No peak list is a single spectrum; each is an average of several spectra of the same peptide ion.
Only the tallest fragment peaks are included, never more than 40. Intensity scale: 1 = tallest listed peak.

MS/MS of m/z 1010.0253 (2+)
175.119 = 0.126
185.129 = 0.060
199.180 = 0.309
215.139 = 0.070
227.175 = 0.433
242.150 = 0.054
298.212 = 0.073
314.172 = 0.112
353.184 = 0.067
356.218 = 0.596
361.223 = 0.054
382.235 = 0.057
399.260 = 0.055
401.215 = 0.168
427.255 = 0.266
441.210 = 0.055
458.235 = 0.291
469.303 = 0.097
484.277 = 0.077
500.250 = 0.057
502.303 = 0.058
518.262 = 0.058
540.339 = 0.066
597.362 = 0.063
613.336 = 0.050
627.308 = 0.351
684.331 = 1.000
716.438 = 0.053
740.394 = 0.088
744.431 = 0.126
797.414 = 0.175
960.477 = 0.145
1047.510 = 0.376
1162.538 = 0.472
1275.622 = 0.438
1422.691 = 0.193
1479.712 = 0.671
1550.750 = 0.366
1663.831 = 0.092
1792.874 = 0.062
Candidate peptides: {"ILELAGFLDSYIPEPE(cam)R": "80%", "ILELAGFLDSYIPE(cam)PER": "20%"}
The doubt is over which residue is modified.
Identified fragments for the first candidate: 175.12 y1 | 458.24 y3 | 684.33 y5 | 797.41 y6 | 960.48 y7 | 1047.51 y8 | 1162.54 y9 | 1275.62 y10 | 1422.69 y11 | 1479.71 y12 | 1550.75 y13 | 1663.83 y14 | 1792.87 y15 | 227.18 b2 | 356.22 b3 | 469.30 b4 | 540.34 b5 | 597.36 b6 | 744.43 b7 | 441.21 y3-NH3 | 199.18 a2 | 716.44 a7 | 185.13 internal-LA | 242.15 internal-LAG | 314.17 internal-ELA | 427.26 internal-LELA

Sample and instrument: The sample was taken from Escherichia coli. Frag. method: HCD.